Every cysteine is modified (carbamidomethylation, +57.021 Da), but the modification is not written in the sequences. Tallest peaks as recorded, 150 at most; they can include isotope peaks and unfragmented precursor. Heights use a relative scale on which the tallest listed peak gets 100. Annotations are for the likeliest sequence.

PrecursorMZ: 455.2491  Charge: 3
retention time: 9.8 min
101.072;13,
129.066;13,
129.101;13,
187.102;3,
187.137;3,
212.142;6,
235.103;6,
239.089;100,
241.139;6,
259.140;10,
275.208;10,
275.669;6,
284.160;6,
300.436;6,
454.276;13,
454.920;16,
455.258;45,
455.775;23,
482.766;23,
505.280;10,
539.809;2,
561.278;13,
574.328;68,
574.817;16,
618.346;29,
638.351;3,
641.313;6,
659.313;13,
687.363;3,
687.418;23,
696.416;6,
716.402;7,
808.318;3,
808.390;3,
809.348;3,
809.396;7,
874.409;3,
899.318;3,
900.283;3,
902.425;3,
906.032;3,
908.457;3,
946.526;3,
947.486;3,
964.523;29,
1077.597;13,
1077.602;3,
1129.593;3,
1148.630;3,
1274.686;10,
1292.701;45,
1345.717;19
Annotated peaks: y2 275.208, y5 574.328, y6 687.418, y8 964.523, y8(2+) 482.766, y9 1077.602, y10 1148.630, y10(2+) 574.817, y11(2+) 618.346, y12 1292.701, b2 129.066, y1-H2O 129.101, y8-NH3 947.486, y12-H2O 1274.686, y12-NH3(2+) 638.351, b7-H2O 659.313, a2 101.072
Match: AGSAINYIGNQKK - 99%
Elemental formula: C59H98N18O19; Theoretical neutral mass: 1362.7256 Da; Mass error: -0.1 ppm; Explained intensity: 46%; Cleavages seen: 8 of 12; Neutral mass: 1362.725 Da; Order not shown by the fragments: N6-Y7, G9-Q11

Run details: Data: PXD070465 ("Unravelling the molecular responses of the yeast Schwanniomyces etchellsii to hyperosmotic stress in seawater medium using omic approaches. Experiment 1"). The sample: organism: Schwanniomyces etchellsii; strain: CECT 11406; material: yeast cells. The peptides come from proteins digested with trypsin. The instrument used was TripleTOF 6600+.